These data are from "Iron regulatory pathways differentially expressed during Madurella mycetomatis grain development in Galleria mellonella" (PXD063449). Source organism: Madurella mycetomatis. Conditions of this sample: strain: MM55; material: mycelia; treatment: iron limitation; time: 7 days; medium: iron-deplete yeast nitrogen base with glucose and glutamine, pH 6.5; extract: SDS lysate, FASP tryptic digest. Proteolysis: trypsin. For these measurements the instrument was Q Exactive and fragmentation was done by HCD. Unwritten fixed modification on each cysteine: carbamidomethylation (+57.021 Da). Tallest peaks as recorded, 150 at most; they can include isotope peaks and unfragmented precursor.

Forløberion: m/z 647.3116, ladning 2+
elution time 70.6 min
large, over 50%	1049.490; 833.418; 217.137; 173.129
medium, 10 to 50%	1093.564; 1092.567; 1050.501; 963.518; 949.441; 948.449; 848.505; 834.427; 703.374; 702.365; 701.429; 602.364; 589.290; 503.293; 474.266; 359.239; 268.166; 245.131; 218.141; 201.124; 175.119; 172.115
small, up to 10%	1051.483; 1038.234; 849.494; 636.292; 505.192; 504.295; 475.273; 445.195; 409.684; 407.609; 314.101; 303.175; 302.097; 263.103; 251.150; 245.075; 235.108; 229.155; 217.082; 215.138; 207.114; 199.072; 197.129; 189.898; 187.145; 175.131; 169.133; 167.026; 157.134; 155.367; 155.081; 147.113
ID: MLTDMIDDALR
How sure: 99%
Not ruled out: none close
PTMs: none
Formula: C53H92N14O19S2
Error: -1.4 ppm
Intensity explained: 52%
Source protein: Uncharacterized protein (MMYC01_209694, A0A175VT98)
Position in protein: 555-565
Protein's organism: Madurella mycetomatis
Measured neutral mass: 1292.609 Da
Peak annotations:
175.119,y1
187.145,int. LT-CO
197.129,int. LT-H2O
199.072,int. TD-H2O
215.138,int. LT
217.082,int. TD
217.137,a2
218.141,a2 13C
245.131,b2
302.097,int. DDA
359.239,y3
474.266,y4
475.273,y4 13C
589.290,y5
833.418,y7
834.427,y7 13C
948.449,y8
1049.490,y9
1050.501,y9 13C
Looks chimeric with: SLEDFVVSLQR (2+, m/z 646.85): b2 201.124, y2 303.175, b4 445.195, y4 503.293, y5 602.364, y6 701.429, y8 963.518, y9 1092.567